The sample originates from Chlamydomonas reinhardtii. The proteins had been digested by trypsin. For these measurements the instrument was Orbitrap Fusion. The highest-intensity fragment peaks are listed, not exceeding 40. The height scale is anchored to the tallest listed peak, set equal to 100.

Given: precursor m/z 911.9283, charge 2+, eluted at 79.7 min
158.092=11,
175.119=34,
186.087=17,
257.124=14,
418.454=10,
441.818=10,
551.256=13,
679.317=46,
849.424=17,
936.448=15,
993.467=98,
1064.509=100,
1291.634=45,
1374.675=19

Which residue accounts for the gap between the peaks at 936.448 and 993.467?
It works out to 57.019, which fits glycine (G) (residue mass 57.021).

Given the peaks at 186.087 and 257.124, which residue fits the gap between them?
The gap amounts to 71.037; the matching residue is alanine (A) at residue mass 71.037.

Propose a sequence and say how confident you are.
NAAQM(+15.99)NLAGSGLGAFNDR - 0.99

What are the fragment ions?
158.092	a2
175.119	y1
186.087	b2
257.124	b3
551.256	y4
679.317	y6
849.424	y8
936.448	y9
993.467	y10
1064.509	y11
1291.634	y13
1374.675	y14-CH4SO